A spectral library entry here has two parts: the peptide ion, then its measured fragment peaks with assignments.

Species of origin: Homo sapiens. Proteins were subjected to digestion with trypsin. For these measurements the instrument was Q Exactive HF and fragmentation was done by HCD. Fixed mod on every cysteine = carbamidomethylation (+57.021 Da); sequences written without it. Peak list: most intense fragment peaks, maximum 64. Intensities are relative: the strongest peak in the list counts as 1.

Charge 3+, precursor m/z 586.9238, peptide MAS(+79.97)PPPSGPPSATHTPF
BEGIN PEAKS
    110.072 = 0.04 <imm(H)>
    127.087 = 0.09 <internal GP-CO>
    133.086 = 0.12
    155.082 = 0.07 <internal GP>
    167.082 = 0.08
    173.081 = 0.05
    175.090 = 0.05 <a2>
    177.112 = 0.04
    203.085 = 0.03 <b2>
    239.114 = 0.08 <internal TH>
    263.139 = 0.43 <y2>
    264.135 = 0.17
    268.601 = 0.05
    272.107 = 0.04 <b3-H3PO4>
    331.124 = 0.03
    339.166 = 0.04 <internal PPSG>
    340.162 = 0.04 <internal THT>
    361.188 = 0.03
    364.187 = 0.06 <y3>
    365.635 = 0.07
    369.160 = 0.05 <b4-H3PO4>
    370.084 = 0.05 <b3>
    379.198 = 0.03 <internal PPPS>
    394.146 = 0.05
    411.199 = 0.04 <internal ATHT>
    418.209 = 0.04
    420.206 = 0.04 <y8-H2O++>
    429.211 = 0.04 <y8++>
    436.220 = 0.07 <internal PPPSG>
    466.212 = 0.16 <b5-H3PO4>
    468.733 = 0.16 <y9-H2O++>
    470.207 = 0.03
    477.738 = 0.14 <y9++>
    483.235 = 0.03 <y4-H2O>
    487.230 = 0.05
    494.237 = 0.09 <internal PSATH>
    498.231 = 0.08
    501.246 = 0.04 <y4>
    505.241 = 0.05
    541.245 = 0.10
    551.258 = 0.03
    559.263 = 0.03
    564.189 = 0.09 <b5>
    577.274 = 0.31
    584.283 = 0.03 <y5-H2O>
    595.284 = 0.24 <internal PSATHT>
    602.294 = 0.03 <y5>
    610.265 = 0.03
    632.286 = 0.03
    650.297 = 0.07 <b7-H3PO4>
    655.320 = 0.03 <y6-H2O>
    673.333 = 0.03 <y6>
    674.326 = 0.08
    689.309 = 0.29
    692.337 = 0.10
    707.319 = 1.00 <b8-H3PO4>
    742.352 = 0.05 <y7-H2O>
    760.362 = 0.05 <y7>
    787.286 = 0.03 <b8-H2O>
    805.296 = 0.05 <b8>
    821.395 = 0.03
    839.406 = 0.21 <y8-H2O>
    857.416 = 0.46 <y8>
    954.470 = 0.05 <y9>
END PEAKS
Match probability: 99%